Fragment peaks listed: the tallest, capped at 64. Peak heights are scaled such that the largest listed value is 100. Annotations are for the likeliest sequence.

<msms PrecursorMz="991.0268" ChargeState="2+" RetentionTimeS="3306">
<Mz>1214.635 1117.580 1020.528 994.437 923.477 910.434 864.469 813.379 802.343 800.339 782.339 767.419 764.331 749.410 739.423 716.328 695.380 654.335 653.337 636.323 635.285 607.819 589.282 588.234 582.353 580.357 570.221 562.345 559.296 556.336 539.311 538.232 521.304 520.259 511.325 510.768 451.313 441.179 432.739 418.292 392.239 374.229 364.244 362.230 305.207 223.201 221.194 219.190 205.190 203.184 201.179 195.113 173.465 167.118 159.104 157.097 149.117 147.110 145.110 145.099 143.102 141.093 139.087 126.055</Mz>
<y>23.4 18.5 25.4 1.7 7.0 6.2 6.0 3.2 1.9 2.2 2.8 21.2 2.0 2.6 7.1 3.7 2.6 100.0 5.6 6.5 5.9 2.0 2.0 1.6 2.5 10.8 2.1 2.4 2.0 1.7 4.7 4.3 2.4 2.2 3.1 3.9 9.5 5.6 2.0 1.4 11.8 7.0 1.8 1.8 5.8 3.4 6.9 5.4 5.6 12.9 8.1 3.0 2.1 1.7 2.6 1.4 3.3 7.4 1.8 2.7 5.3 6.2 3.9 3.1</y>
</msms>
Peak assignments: 654.335 (b3); 1020.528 (y6); 1214.635 (y8); 767.419 (b4); 1117.580 (y7); 392.239 (b1); 580.357 (y2); 451.313 (y1); 739.423 (a4); 923.477 (y5); 636.323 (b3-H2O); 864.469 (b5); 635.285 (internal-PPPPMD); 441.179 (internal-PPMD); 539.311 (b2); 538.232 (internal-PPPMD); 510.768 (y6²⁺); 195.113 (internal-PP); 695.380 (y3); 749.410 (b4-H2O); 521.304 (b2-H2O); 562.345 (y2-H2O); 520.259 (internal-PPPPM); 570.221 (internal-PPMDE); 607.819 (y8²⁺); 559.296 (y7²⁺); 364.244 (a1); 167.118 (internal-PP-CO)
Peptide: [+304.2054]-SFDIPPPPMDEK[+304.2054]
Assignment confidence: confident, 99%
Mass error: -4.9 ppm | Matched intensity: 68% | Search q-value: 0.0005 | Precursor neutral mass: 1980.039 Da | Order taken from the database: P8-M9

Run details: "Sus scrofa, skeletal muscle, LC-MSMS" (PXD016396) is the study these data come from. The material is from Sus scrofa domesticus. Experimental condition: run type: fraction series; strain: Duroc x Landrace x Large White crossbred; material: longissimus dorsi skeletal muscle; multiplexed diets: control (1.31% lysine), lysine deficiency (0.83% lysine), lysine rescue, pooled reference; fraction: 10. The proteins had been digested by trypsin. Fragmentation was carried out by HCD, with Orbitrap Fusion as the instrument.